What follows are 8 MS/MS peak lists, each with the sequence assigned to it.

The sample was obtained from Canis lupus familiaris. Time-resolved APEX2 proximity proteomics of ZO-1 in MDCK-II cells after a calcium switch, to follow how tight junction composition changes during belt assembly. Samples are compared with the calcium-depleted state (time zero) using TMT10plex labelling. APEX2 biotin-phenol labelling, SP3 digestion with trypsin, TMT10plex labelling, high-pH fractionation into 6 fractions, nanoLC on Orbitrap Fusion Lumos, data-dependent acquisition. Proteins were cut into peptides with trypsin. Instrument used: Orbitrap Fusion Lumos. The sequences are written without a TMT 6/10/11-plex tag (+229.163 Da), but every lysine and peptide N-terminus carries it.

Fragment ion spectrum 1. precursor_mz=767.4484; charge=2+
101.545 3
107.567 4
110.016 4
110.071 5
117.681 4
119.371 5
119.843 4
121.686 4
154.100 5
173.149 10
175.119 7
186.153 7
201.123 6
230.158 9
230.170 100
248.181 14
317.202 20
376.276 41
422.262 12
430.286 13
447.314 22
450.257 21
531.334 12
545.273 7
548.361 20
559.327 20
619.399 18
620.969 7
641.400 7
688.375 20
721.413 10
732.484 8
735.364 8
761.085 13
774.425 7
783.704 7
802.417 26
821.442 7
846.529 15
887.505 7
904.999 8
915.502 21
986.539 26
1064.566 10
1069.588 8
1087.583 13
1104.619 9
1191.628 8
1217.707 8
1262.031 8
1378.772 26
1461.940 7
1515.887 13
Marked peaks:
m/z 230.170: intact tag
m/z 317.202: b1
m/z 376.276: y1
m/z 430.286: b2
m/z 447.314: y2
m/z 531.334: a3
m/z 548.361: y3
m/z 559.327: b3
m/z 619.399: y4
m/z 688.375: b4
m/z 732.484: y5
m/z 774.425: a5
m/z 802.417: b5
m/z 846.529: y6
m/z 887.505: a6
m/z 915.502: b6
m/z 986.539: b7
m/z 1069.588: b8-H2O
m/z 1087.583: b8
m/z 1104.619: y8
m/z 1217.707: y9
Best hit: SLEENLATAK (confident, 99%)
Calculated mass: 1532.8816 Da
Error: +0.4 ppm
Bond coverage: 9 of 9
Species: Canis lupus
Precursor neutral mass: 1532.882 Da

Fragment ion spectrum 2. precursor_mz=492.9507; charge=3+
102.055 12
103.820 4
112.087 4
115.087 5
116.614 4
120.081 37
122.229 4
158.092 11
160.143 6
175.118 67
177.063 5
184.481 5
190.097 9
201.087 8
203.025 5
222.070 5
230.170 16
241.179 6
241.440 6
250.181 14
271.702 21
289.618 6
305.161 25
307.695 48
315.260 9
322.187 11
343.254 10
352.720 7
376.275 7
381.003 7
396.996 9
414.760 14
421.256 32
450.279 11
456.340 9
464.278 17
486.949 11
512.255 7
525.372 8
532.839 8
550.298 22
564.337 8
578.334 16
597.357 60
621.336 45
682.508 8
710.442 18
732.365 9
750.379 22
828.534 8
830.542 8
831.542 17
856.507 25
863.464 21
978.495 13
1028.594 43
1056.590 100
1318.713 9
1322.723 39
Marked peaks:
m/z 102.055: immonium E
m/z 112.087: immonium R-NH3
m/z 120.081: immonium F
m/z 158.092: y1-NH3
m/z 175.118: y1
m/z 201.087: int(EA)
m/z 230.170: intact tag
m/z 241.179: b2-H2O++
m/z 250.181: b2++
m/z 305.161: y2-NH3
m/z 307.695: b3++
m/z 315.260: a1
m/z 322.187: y2
m/z 343.254: b1
m/z 421.256: y3
m/z 464.278: b6++
m/z 486.949: parent-H2O+++
m/z 550.298: y4
m/z 578.334: b8++
m/z 597.357: b3-NH3
m/z 621.336: y5
m/z 710.442: b4-NH3
m/z 732.365: y6-H2O
m/z 750.379: y6
m/z 856.507: b5
m/z 863.464: y7
m/z 978.495: y8
m/z 1028.594: a7
m/z 1056.590: b7
Best hit: IRDLEAEVFR (confident, 99%)
Calculated mass: 1475.8299 Da
Error: +0.2 ppm
Bond coverage: 9 of 9
Species: Canis lupus
Precursor neutral mass: 1475.830 Da

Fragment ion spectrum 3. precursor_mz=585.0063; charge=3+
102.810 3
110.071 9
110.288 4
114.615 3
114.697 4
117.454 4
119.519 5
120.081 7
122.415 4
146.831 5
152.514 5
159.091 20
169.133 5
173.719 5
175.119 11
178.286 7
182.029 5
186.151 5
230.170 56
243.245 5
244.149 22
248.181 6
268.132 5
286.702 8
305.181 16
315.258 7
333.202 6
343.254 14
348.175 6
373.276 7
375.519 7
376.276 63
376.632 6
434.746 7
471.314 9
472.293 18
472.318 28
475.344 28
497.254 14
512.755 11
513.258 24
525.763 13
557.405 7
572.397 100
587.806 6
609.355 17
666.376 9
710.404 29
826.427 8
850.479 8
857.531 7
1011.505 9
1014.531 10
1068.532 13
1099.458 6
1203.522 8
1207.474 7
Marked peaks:
m/z 110.071: immonium H
m/z 159.091: immonium W
m/z 230.170: intact tag
m/z 286.702: y3++
m/z 305.181: b3++
m/z 315.258: a1
m/z 343.254: b1
m/z 376.276: y1
m/z 472.293: b2
m/z 475.344: y2
m/z 497.254: b6-H2O++
m/z 525.763: b7-H2O++
m/z 572.397: y3
m/z 609.355: b3
m/z 710.404: b4
m/z 857.531: y6
m/z 1011.505: b6
m/z 1068.532: b7
Best hit: IEHTWDGLPVK (confident, 99%)
Calculated mass: 1751.9976 Da
Error: -0.3 ppm
Bond coverage: 10 of 10
Precursor neutral mass: 1751.997 Da

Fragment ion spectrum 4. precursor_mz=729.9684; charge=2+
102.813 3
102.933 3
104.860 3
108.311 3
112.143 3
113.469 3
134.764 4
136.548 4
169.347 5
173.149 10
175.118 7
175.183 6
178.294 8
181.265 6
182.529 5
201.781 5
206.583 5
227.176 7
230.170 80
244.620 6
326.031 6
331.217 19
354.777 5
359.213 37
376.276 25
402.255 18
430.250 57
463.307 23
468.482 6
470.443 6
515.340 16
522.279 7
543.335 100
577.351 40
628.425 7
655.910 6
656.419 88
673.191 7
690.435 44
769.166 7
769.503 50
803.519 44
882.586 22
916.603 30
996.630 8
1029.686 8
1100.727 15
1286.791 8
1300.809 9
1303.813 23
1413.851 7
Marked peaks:
m/z 227.176: int(LI)
m/z 230.170: intact tag
m/z 331.217: a1
m/z 359.213: b1
m/z 376.276: y1
m/z 402.255: a2
m/z 430.250: b2
m/z 463.307: y2
m/z 543.335: b3
m/z 577.351: y3
m/z 628.425: a4
m/z 656.419: b4
m/z 690.435: y4
m/z 769.503: b5
m/z 803.519: y5
m/z 882.586: b6
m/z 916.603: y6
m/z 996.630: b7
m/z 1029.686: y7
m/z 1100.727: y8
Best hit: EALIILNSK (confident, 99%)
Calculated mass: 1457.9223 Da
Error: -0.0 ppm
Bond coverage: 8 of 8
Species: Canis lupus
Precursor neutral mass: 1457.922 Da

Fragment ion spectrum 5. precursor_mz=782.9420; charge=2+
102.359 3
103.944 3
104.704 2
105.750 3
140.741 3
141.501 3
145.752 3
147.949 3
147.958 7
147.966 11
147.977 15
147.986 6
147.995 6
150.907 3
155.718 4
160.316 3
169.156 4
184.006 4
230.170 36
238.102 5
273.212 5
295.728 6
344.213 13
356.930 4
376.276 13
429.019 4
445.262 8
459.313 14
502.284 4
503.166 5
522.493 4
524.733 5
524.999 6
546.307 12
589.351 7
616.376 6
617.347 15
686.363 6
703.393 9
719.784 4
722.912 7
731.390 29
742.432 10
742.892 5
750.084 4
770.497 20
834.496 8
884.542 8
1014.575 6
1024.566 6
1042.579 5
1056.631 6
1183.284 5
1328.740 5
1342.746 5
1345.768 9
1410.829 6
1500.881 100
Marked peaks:
m/z 230.170: intact tag
m/z 344.213: b1
m/z 376.276: y1
m/z 445.262: b2
m/z 459.313: y2-CH4SO
m/z 546.307: b3
m/z 589.351: a4
m/z 617.347: b4
m/z 703.393: a5
m/z 731.390: b5
m/z 770.497: y5-CH4SO
m/z 834.496: y5
m/z 884.542: y6-CH4SO
m/z 1014.575: a8
m/z 1024.566: b8-H2O
m/z 1042.579: b8
m/z 1056.631: y8-CH4SO
Best hit: NTTANPTIM[+15.9949]K (confident, 99%)
Calculated mass: 1563.8696 Da
Error: -0.1 ppm
Bond coverage: 7 of 9
Species: Canis lupus
Precursor neutral mass: 1563.869 Da

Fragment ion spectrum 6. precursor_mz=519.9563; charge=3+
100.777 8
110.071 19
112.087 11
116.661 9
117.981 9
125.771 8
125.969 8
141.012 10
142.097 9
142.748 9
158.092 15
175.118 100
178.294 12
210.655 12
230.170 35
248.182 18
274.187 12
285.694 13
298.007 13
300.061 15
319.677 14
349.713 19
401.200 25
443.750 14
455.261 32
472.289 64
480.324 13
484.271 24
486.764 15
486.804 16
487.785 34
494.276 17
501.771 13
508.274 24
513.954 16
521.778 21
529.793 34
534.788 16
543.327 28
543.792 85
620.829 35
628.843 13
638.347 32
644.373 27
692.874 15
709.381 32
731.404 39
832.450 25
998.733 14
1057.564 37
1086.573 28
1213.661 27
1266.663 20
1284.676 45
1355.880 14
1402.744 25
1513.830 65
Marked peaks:
m/z 112.087: immonium R-NH3
m/z 158.092: y1-NH3
m/z 175.118: y1
m/z 230.170: intact tag
m/z 274.187: y2
m/z 319.677: b4-NH3++
m/z 455.261: y4-NH3
m/z 472.289: y4
m/z 484.271: b2-NH3
m/z 508.274: b8++
m/z 513.954: parent-H2O+++
m/z 534.788: b9-H2O++
m/z 543.327: y5
m/z 543.792: b9++
m/z 638.347: b4-NH3
m/z 644.373: y6
m/z 709.381: b5-NH3
m/z 731.404: y7
m/z 832.450: y8
m/z 1057.564: y11
m/z 1086.573: b9
m/z 1213.661: y12
m/z 1266.663: b11-H2O
m/z 1284.676: b11
Best hit: DRPGATSTAPTVR (confident, 99%)
Calculated mass: 1556.8474 Da
Error: -0.2 ppm
Bond coverage: 9 of 12
Precursor neutral mass: 1556.847 Da

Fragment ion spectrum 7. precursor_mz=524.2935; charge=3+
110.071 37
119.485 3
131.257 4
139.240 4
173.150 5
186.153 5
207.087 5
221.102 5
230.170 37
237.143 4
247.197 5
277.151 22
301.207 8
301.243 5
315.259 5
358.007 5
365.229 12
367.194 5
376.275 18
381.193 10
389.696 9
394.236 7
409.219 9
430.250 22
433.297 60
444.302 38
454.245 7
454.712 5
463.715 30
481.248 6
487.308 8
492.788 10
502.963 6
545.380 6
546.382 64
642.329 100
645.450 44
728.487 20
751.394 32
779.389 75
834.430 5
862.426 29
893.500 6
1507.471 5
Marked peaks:
m/z 110.071: immonium H
m/z 230.170: intact tag
m/z 301.207: b1
m/z 376.275: y1
m/z 381.193: b5-H2O++
m/z 430.250: b2
m/z 433.297: y2
m/z 454.712: b6-H2O++
m/z 463.715: b6++
m/z 502.963: parent-CH4SO+++
m/z 546.382: y3
m/z 642.329: b4
m/z 645.450: y4
m/z 728.487: y5-CH4SO
m/z 751.394: a5
m/z 779.389: b5
m/z 862.426: b6-CH4SO
Best hit: AEPDHM[+15.9949]VLGK (confident, 99%)
Calculated mass: 1569.8591 Da
Error: -0.2 ppm
Bond coverage: 8 of 9
Species: Canis lupus
Precursor neutral mass: 1569.859 Da

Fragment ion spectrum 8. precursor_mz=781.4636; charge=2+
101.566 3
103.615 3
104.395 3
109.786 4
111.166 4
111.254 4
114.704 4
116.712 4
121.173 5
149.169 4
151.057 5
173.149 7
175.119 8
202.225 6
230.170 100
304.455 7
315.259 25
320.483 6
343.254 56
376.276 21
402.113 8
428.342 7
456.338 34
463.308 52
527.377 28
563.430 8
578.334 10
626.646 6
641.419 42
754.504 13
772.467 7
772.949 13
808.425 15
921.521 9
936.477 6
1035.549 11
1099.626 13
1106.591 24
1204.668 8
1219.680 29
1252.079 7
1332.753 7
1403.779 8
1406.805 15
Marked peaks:
m/z 230.170: intact tag
m/z 315.259: a1
m/z 343.254: b1
m/z 376.276: y1
m/z 428.342: a2
m/z 456.338: b2
m/z 463.308: y2
m/z 527.377: b3
m/z 578.334: y3
m/z 641.419: b4
m/z 754.504: b5
m/z 772.949: parent-NH3++
m/z 808.425: y5
m/z 1035.549: y7
m/z 1099.626: b8
m/z 1106.591: y8
m/z 1219.680: y9
Best hit: ILANITEDSK (confident, 99%)
Calculated mass: 1560.9129 Da
Error: -0.1 ppm
Bond coverage: 8 of 9
Precursor neutral mass: 1560.913 Da